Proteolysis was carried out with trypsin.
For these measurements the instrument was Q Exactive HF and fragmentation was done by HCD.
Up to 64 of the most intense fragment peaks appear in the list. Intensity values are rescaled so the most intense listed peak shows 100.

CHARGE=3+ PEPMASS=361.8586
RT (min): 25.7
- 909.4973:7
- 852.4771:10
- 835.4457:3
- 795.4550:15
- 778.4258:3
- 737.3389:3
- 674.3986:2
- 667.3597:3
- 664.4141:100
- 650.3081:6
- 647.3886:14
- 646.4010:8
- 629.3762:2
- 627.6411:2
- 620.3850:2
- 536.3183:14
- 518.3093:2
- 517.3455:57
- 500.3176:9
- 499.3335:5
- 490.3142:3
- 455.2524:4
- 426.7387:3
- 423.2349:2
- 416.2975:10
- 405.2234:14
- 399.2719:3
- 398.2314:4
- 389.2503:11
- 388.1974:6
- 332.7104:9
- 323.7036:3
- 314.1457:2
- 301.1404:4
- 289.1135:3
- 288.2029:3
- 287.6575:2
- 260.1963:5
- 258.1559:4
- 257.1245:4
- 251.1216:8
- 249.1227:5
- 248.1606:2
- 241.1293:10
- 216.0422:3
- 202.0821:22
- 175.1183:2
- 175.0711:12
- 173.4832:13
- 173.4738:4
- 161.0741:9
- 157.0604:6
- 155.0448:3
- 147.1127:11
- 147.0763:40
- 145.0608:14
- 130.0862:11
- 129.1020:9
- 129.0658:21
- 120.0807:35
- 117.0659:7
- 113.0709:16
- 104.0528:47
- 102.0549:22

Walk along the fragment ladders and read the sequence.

Taking the precursor at m/z 361.8586 with its charge of 3+, we get a neutral mass of 1082.554 Da.

y series (read from the C-terminus; start 19.018, water plus a proton):
y1 147.1127: +128.0949 = K
y2 260.1963: +113.0836 = L/I
y3 416.2975: +156.1012 = R
y4 517.3455: +101.0480 = T
y5 664.4141: +147.0686 = F
y6 795.4550: +131.0409 = M
y7 852.4771: +57.0221 = G
y8 909.4973: +57.0202 = G
What remains between the final y ion and the whole peptide (MH+)? 174.06 = a gap that may be A + C, or S + S (this step gives no order)

The b ions, taken from the N-terminus, build up from a proton (1.007):
b2 175.0711: +174.0638 = a gap that may be A + C, or S + S (this step gives no order)
b(n) 289.1135: +114.0424 = perhaps N, or G + G

These steps get as far as [gap 174.0638]GGMFTRLK, leaving the gaps open. L = Leu or Ile.

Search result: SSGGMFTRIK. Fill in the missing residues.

174.0638 = SS (calculated 174.064)
The whole peptide comes to 1082.554 Da, against 1082.554 measured.

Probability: 0.99
Fragment annotation: 147.11 y1 +K | 260.20 y2 +I | 416.30 y3 +R | 517.35 y4 +T | 664.41 y5 +F | 332.71 y5 2+ | 795.46 y6 +M | 398.23 y6 2+ | 852.48 y7 +G | 426.74 y7 2+ | 909.50 y8 +G | 455.25 y8 2+ | 175.07 b2 +SS | 289.11 b4 +GG | 129.10 y1-H2O | 130.09 y1-NH3 | 399.27 y3-NH3 | 499.33 y4-H2O | 500.32 y4-NH3 | 646.40 y5-H2O | 647.39 y5-NH3 | 323.70 y5-H2O 2+ | 778.43 y6-NH3 | 835.45 y7-NH3 | 157.06 b2-H2O | 147.08 a2 | 117.07 internal-SG-CO | 145.06 internal-SG | 202.08 internal-SGG | 249.12 internal-FT | 258.16 internal-TR | 405.22 internal-FTR | 518.31 internal-FTRI | 104.05 immonium M | 120.08 immonium F